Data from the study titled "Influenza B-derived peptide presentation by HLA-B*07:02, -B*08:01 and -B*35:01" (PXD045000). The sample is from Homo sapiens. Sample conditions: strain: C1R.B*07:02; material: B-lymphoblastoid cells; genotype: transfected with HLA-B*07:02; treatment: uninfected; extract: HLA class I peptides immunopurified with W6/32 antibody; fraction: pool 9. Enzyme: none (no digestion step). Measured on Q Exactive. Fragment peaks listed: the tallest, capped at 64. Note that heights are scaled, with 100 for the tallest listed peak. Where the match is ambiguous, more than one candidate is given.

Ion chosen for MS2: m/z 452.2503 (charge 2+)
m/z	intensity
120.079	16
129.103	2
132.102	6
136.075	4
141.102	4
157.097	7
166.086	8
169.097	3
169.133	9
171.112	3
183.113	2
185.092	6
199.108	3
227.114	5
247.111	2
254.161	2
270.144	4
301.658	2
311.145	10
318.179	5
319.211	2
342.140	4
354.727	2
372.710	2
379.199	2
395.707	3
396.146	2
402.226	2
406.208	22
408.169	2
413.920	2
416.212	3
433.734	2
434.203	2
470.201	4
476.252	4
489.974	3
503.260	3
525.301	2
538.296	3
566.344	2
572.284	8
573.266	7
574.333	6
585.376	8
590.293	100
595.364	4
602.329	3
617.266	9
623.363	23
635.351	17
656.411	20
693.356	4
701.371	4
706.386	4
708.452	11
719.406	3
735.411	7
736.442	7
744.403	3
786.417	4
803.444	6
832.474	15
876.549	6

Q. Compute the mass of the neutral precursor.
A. 902.486 Da = 2 × (m/z − 1.00728).

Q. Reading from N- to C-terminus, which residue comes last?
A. V (valine).

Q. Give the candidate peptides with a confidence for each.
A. SPPPPNPVV
Conf.: probable

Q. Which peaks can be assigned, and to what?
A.
mz,ion
525.301,y(5)
719.406,y(7)
185.092,b(2)
379.199,b(4)
476.252,b(5)
590.293,b(6)
786.417,b(8)
572.284,b(6)-H2O
573.266,b(6)-NH3
157.097,a(2)
406.208,int PPPN
503.260,int PPPPN
602.329,int PPPNPV

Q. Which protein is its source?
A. cAMP-dependent protein kinase type I-alpha regulatory subunit (PRKAR1A, P10644), residues 83 to 91.

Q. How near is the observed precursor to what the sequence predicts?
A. Calculation gives m/z 452.2504, hence an error of -0.1 ppm.

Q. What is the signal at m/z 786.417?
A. m/z 786.417 is assigned as b(8), that is, the first 8 residues (SPPPPNPV), charge 1+.

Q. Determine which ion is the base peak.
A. m/z 590.293, ion b(6), the first 6 residues (SPPPPN), charge 1+.